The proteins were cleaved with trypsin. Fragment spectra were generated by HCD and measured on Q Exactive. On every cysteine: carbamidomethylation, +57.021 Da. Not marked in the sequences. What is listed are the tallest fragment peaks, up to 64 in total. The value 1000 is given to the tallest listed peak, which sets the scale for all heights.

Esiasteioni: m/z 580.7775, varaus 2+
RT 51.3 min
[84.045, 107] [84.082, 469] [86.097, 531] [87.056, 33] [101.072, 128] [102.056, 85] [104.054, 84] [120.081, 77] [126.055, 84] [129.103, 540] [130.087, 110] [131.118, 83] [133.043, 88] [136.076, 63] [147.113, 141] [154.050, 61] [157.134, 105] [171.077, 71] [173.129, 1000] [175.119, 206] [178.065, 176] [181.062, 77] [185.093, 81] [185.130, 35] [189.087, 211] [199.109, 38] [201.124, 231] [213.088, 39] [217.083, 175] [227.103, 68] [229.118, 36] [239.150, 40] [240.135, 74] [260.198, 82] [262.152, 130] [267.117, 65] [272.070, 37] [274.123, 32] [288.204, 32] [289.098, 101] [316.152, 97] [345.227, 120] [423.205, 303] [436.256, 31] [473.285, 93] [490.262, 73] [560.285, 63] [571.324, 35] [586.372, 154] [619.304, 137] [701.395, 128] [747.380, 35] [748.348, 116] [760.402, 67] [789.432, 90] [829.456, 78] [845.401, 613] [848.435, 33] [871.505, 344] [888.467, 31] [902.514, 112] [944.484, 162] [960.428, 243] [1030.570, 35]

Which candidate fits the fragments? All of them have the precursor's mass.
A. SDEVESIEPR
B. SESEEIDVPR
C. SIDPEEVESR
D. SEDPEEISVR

C, i.e. SIDPEEVESR. b and y ions matched in the spectrum: 2 for A, 3 for B, 10 for C and 4 for D.

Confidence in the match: 99%
Labelled peaks: 84.05 [imm(E-18)], 86.10 [imm(L/I)], 102.06 [imm(E)], 173.13 [a2], 175.12 [y1], 185.09 [int DP-28], 189.09 [int ES-28], 199.11 [int PE-28], 201.12 [b2], 213.09 [int DP], 217.08 [int ES], 227.10 [int PE], 229.12 [int ID], 262.15 [y2], 316.15 [b3], 423.21 [y7^2], 490.26 [y4], 619.30 [y5], 748.35 [y6], 845.40 [y7], 960.43 [y8]